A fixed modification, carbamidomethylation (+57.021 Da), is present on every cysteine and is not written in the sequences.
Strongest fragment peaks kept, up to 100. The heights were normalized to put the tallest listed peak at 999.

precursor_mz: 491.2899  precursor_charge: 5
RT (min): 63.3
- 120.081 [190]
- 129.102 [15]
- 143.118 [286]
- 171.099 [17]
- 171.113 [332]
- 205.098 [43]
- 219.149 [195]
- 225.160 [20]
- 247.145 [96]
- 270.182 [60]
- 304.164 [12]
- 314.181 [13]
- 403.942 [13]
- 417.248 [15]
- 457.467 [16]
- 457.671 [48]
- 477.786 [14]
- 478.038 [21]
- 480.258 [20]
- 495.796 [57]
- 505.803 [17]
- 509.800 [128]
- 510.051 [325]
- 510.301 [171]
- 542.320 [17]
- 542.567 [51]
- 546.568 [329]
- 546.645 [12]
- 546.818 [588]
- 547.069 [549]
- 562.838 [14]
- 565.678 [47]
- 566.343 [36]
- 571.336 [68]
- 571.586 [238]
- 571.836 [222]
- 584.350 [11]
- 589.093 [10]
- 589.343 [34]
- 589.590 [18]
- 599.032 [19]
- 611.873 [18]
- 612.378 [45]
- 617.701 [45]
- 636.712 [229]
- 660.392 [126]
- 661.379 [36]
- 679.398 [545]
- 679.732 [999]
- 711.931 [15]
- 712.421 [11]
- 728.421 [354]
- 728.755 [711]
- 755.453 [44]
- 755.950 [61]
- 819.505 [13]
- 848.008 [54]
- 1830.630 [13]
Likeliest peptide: VAVFGAGGVGKSSLVLRFVKGTFR (99%)
Modifications: none
Calculated monoisotopic mass: 2451.4114 Da
Bonds covered: 13 of 23
Protein match: GTP-binding protein Di-Ras2 (DIRAS2, Q96HU8)
Species: Homo sapiens
Residues whose order the peaks leave open: V1-A2, G8-V9, S13-L14, V15-L16, R17-K20, G21-R24
Peak identities: 679.732 = y20+++ iso1, 728.755 = y21+++ iso1, 679.398 = y20+++, 728.421 = y21+++, 171.113 = b2, 143.118 = a2, 636.712 = y18+++, 120.081 = immonium F, 660.392 = y19+++, 755.950 = y13++ iso1, 270.182 = b3, 848.008 = y15++, 565.678 = y15+++, 617.701 = y17+++, 755.453 = y13++, 480.258 = y4, 611.873 = y10++, 505.803 = y8++, 417.248 = b4, 711.931 = y12++, 819.505 = y14++, 304.164 = VFG internal

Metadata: The analysed material came from Homo sapiens. The proteins had been digested by trypsin. For these spectra the fragmentation method was HCD.